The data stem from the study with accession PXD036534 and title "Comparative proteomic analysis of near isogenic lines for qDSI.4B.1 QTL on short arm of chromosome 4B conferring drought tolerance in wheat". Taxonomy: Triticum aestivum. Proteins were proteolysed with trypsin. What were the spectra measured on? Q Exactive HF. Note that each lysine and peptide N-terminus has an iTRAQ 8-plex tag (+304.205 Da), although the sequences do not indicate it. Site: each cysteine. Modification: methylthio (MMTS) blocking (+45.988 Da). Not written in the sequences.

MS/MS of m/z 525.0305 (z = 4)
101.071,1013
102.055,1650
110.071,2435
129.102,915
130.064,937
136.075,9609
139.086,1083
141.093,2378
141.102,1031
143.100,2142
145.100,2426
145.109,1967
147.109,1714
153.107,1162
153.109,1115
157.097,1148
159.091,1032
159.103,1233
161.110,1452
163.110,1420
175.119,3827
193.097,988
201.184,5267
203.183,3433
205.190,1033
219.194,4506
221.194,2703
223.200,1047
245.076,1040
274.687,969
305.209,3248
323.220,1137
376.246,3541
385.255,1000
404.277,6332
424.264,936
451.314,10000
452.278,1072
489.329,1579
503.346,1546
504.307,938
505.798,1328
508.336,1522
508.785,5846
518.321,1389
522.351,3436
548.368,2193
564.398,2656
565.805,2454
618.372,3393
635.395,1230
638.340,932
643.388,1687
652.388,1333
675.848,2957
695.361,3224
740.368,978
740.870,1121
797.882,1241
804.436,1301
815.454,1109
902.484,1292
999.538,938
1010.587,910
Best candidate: VVDEGYNPSYGARPLR
Assignment confidence: 99%
PTMs: only the fixed ones
Formula: C86[13C]7H145N26[15N]O28
Calculated mass: 2096.0958 Da
Mass error: -1.4 ppm
Cleavages seen: 9 of 15
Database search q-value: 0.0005
Neutral mass: 2096.093 Da
Residues whose order the peaks leave open: P8-R13, P14-L15
Explained peaks:
- imm Y, 136.075
- b(1), 404.277
- y(9)²⁺, 508.785
- y(1), 175.119
- b(3), 618.372
- y(12)²⁺, 675.848
- y(10)²⁺, 565.805
- imm E, 102.055
- b(2), 503.346
- y(6)-NH3, 652.388
- b(5), 804.436
- y(8)-NH3, 902.484
- y(14)²⁺, 797.882
- y(13)²⁺ isotope, 740.870
- y(7)-NH3, 815.454
- y(3), 385.255
- y(13)²⁺, 740.368
- y(9)-NH3, 999.538